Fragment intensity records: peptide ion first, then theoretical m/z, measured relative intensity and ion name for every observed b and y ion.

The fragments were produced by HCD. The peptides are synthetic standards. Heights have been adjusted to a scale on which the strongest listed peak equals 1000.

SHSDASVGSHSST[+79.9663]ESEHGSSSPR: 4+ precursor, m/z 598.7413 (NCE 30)
175.119 | 30 y1,
225.098 | 1000 b2,
312.130 | 100 b3,
364.178 | 330 y7++,
428.699 | 50 y8++,
446.236 | 50 y4,
472.215 | 100 y9++,
483.207 | 100 b10++,
498.194 | 40 b5,
522.206 | 70 y14+++,
526.723 | 60 b11++,
533.268 | 120 y5,
536.736 | 150 y10++,
570.239 | 610 b12++,
585.226 | 100 b6,
601.559 | 110 b17+++,
632.257 | 60 y18+++,
655.936 | 180 y19+++,
694.278 | 100 y20+++,
714.275 | 210 y13++,
723.289 | 700 y21+++,
727.348 | 90 y7,
741.316 | 60 b8,
782.805 | 100 y14++,
828.348 | 100 b9,
854.832 | 150 y16++

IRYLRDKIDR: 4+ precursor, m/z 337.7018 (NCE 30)
175.119 | 510 y1,
202.119 | 30 y3++,
266.166 | 20 y4++,
270.192 | 110 b2,
273.161 | 10 b6+++,
290.146 | 1000 y2,
323.680 | 10 y5++,
351.724 | 90 b5++,
353.554 | 30 b8+++,
401.730 | 50 y6++,
403.230 | 260 y3,
409.238 | 620 b6++,
412.239 | 240 y9+++,
433.256 | 90 b3,
458.272 | 70 y7++,
473.285 | 660 b7++,
539.804 | 70 y8++,
546.340 | 30 b4,
646.352 | 20 y5

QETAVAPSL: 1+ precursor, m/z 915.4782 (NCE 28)
219.134 | 90 y2,
258.108 | 390 b2,
316.187 | 1000 y3,
359.156 | 250 b3,
387.224 | 800 y4,
430.193 | 720 b4,
486.292 | 30 y5,
529.262 | 770 b5,
557.329 | 20 y6,
600.299 | 770 b6,
658.377 | 30 y7,
697.352 | 30 b7,
784.384 | 30 b8

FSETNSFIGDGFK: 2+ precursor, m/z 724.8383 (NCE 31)
147.113 | 170 y1,
235.108 | 400 b2,
294.181 | 100 y2,
351.203 | 490 y3,
364.150 | 70 b3,
465.198 | 80 b4,
466.230 | 170 y4,
523.251 | 1000 y5,
579.241 | 40 b5,
636.335 | 600 y6,
666.273 | 40 b6,
783.404 | 500 y7,
870.436 | 620 y8,
984.479 | 600 y9,
1085.526 | 680 y10,
1214.569 | 340 y11,
1301.601 | 250 y12

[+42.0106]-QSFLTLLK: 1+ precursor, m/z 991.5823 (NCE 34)
147.113 | 190 y1,
258.108 | 180 b2,
260.197 | 220 y2,
373.281 | 420 y3,
405.177 | 1000 b3,
474.329 | 570 y4,
518.261 | 750 b4,
587.413 | 170 y5,
619.309 | 790 b5,
732.393 | 130 b6,
821.513 | 110 y7

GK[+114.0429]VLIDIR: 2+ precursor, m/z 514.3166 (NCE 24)
175.119 | 70 y1,
288.203 | 150 y2,
300.167 | 370 b2,
399.235 | 400 b3,
403.230 | 280 y3,
485.806 | 150 y7++,
512.319 | 170 b4,
516.314 | 310 y4,
625.403 | 160 b5,
629.398 | 730 y5,
728.466 | 1000 y6,
740.430 | 80 b6,
853.514 | 40 b7

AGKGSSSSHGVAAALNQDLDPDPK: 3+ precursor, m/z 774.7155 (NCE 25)
147.113 | 56 y1,
244.166 | 1000 y2,
428.699 | 222 b10++,
456.245 | 722 y4,
478.233 | 278 b11++,
513.752 | 389 b12++,
549.270 | 500 b13++,
571.272 | 111 y5,
584.789 | 722 b14++,
641.331 | 333 b15++,
684.356 | 111 y6,
698.352 | 222 b16++,
762.389 | 222 y15++,
799.383 | 222 y7,
819.895 | 167 b18++,
876.437 | 111 b19++,
927.442 | 167 y8,
933.951 | 722 b20++,
955.459 | 111 b11,
1026.496 | 56 b12,
1033.493 | 167 y21++,
1039.990 | 500 b22++,
1041.485 | 389 y9,
1097.533 | 56 b13,
1154.569 | 111 y10,
1168.571 | 111 b14,
1225.606 | 111 y11,
1281.655 | 56 b15,
1296.643 | 111 y12,
1367.680 | 56 y13

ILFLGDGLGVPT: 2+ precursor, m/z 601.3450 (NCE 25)
217.118 | 1000 y2,
227.175 | 40 b2,
374.244 | 40 b3,
659.376 | 20 b6,
716.398 | 40 b7,
829.482 | 30 b8,
886.503 | 130 b9,
985.572 | 180 b10

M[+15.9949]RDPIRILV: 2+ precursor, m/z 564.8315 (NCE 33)
118.086 | 40 y1,
231.170 | 80 y2,
304.144 | 30 b2,
315.157 | 20 b5++,
355.750 | 20 y6++,
393.208 | 120 b6++,
419.171 | 430 b3,
449.750 | 40 b7++,
491.314 | 50 y8++,
500.355 | 50 y4,
506.292 | 80 b8++,
613.440 | 10 y5,
629.308 | 20 b5,
710.492 | 1000 y6,
825.519 | 180 y7

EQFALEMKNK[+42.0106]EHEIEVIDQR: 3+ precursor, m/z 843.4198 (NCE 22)
258.108 | 110 b2,
303.178 | 680 y2,
405.177 | 40 b3,
476.214 | 20 b4,
531.289 | 20 y4,
569.796 | 100 y9++,
589.298 | 30 b5,
630.357 | 40 y5,
718.341 | 30 b6,
759.400 | 60 y6,
764.367 | 90 b12++,
776.392 | 90 y12++,
828.888 | 110 b13++,
840.439 | 100 y13++,
872.484 | 110 y7,
885.430 | 80 b14++,
905.959 | 160 y14++,
949.951 | 90 b15++,
970.481 | 230 y15++,
999.485 | 70 b16++,
1001.526 | 60 y8,
1027.023 | 220 y16++,
1062.541 | 220 y17++,
1113.541 | 1000 b18++,
1136.076 | 230 y18++

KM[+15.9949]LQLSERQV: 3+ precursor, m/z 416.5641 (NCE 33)
118.086 | 150 y1,
195.114 | 90 b3++,
246.145 | 30 y2,
259.144 | 80 b4++,
276.138 | 100 b2,
309.664 | 10 y5++,
359.202 | 20 b6++,
389.222 | 230 b3,
402.246 | 240 y3,
501.774 | 40 b8++,
517.280 | 270 b4,
531.289 | 490 y4,
565.803 | 30 b9++,
618.321 | 1000 y5,
630.364 | 70 b5,
731.405 | 160 y6

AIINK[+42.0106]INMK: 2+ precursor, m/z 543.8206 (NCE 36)
147.113 | 150 y1,
185.128 | 660 b2,
278.153 | 190 y2,
298.213 | 40 b3,
392.196 | 680 y3,
395.218 | 40 y6++,
412.255 | 20 b4,
451.760 | 20 y7++,
505.280 | 460 y4,
582.361 | 40 b5,
675.386 | 390 y5,
789.429 | 1000 y6,
902.513 | 730 y7

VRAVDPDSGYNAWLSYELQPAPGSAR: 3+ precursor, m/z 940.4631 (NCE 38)
175.119 | 170 y1,
244.135 | 50 y5++,
246.156 | 30 y2,
256.177 | 30 b2,
327.214 | 20 b3,
333.188 | 10 y3,
390.210 | 30 y4,
426.282 | 40 b4,
449.225 | 20 b9++,
487.262 | 340 y5,
530.757 | 10 b10++,
541.309 | 770 b5,
558.299 | 70 y6,
587.778 | 20 b11++,
623.297 | 100 b12++,
638.320 | 80 y12++,
655.352 | 1000 y7,
716.336 | 30 b13++,
753.389 | 160 b7,
772.878 | 10 b14++,
783.411 | 150 y8,
840.421 | 40 b8,
880.442 | 10 y16++,
896.495 | 200 y9,
897.442 | 150 b9,
1025.537 | 100 y10,
1060.506 | 70 b10,
1174.549 | 60 b11,
1188.601 | 80 y11,
1245.586 | 180 b12,
1275.633 | 160 y12,
1388.717 | 70 y13,
1431.665 | 40 b13,
1544.749 | 10 b14

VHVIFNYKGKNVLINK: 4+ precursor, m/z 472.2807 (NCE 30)
147.113 | 430 y1,
187.624 | 50 y3++,
237.135 | 1000 b2,
244.166 | 110 y4++,
261.156 | 860 y2,
336.203 | 830 b3,
374.240 | 830 y3,
396.229 | 50 b10+++,
430.922 | 60 y11+++,
443.279 | 310 y8++,
449.287 | 480 b4,
487.324 | 500 y4,
501.282 | 140 b8++,
586.392 | 100 y5,
593.840 | 130 b10++,
596.355 | 510 b5,
645.880 | 310 y11++,
650.862 | 280 b11++,
700.396 | 270 b12++,
719.414 | 200 y12++,
885.552 | 70 y8